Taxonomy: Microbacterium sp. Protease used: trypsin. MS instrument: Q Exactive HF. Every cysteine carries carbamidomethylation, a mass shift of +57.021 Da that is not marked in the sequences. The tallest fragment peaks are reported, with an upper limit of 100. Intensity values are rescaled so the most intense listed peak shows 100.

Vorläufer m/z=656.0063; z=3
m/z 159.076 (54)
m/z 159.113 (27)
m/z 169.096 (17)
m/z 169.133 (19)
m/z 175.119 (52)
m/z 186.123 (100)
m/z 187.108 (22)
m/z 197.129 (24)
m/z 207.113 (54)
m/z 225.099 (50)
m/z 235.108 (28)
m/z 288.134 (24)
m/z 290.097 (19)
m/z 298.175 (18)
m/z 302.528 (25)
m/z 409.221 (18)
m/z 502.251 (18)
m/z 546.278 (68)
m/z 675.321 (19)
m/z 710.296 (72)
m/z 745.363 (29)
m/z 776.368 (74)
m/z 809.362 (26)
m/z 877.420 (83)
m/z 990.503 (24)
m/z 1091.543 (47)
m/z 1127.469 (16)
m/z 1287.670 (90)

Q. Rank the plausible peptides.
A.
1) ASFSTGKPVTLTTEHFSR, very high

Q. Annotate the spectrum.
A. GK internal = 186.123, y_11 = 1287.670, y_7 = 877.420, y_6 = 776.368, y_4 = 546.278, SF-CO internal = 207.113, b_2 = 159.076, y_1 = 175.119, y_9 = 1091.543, SF internal = 235.108, b_3-H2O = 288.134, y_8 = 990.503, PV internal = 197.129, PV-CO internal = 169.133, y_5 = 675.321, PVT internal = 298.175, y_3 = 409.221

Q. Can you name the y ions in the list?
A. y1, y3, y4, y5, y6, y7, y8, y9 and y11.

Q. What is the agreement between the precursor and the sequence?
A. Error +0.8 ppm vs. calculated m/z 656.0058.